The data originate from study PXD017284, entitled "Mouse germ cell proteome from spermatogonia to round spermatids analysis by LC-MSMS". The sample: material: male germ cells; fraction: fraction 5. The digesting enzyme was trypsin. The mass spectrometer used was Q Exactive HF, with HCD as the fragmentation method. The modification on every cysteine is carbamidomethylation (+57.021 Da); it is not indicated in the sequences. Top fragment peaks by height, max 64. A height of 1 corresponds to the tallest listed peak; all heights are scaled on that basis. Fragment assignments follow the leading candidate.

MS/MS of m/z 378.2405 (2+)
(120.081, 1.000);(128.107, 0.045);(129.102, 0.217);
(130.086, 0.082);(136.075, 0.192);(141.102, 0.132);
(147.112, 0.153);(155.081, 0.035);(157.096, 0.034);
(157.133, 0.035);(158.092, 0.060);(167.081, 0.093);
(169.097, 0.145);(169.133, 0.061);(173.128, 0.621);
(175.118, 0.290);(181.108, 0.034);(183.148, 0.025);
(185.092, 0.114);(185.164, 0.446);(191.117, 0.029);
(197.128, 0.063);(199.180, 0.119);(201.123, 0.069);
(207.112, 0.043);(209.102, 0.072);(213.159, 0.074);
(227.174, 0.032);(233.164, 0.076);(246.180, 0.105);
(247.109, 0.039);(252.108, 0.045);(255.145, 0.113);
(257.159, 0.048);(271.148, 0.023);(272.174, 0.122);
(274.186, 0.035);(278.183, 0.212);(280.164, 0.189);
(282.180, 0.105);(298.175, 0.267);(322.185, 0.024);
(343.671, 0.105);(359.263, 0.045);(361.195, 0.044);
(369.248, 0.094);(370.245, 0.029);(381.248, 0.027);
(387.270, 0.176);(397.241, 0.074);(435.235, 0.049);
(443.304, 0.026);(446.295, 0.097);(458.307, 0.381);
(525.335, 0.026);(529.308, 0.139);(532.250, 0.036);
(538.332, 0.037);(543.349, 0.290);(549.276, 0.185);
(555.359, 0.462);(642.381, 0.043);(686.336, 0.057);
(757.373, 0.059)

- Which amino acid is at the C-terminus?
  R (arginine).

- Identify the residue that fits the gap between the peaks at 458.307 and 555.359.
  Gap 97.052: proline (P), residue mass 97.053.

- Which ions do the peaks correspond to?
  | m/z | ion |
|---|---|
| 175.12 | y1 +R |
| 274.19 | y2 +V |
| 387.27 | y3 +L |
| 458.31 | y4 +A |
| 555.36 | y5 +P |
| 278.18 | y5 2+ |
| 201.12 | b2 +SI |
| 298.18 | b3 +P |
| 158.09 | y1-NH3 |
| 257.16 | y2-NH3 |
| 370.25 | y3-NH3 |
| 538.33 | y5-NH3 |
| 280.16 | b3-H2O |
| 173.13 | a2 |
| 282.18 | int IPA |
| 381.25 | int PALV |

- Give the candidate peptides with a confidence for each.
  SIPALVR
Match confidence: 0.98

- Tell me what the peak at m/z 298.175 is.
  The signal at m/z 298.175 is annotated b3: the first 3 residues (SIP), charge 1+.

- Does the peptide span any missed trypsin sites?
  The peptide contains none.

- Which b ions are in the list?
  b2 and b3.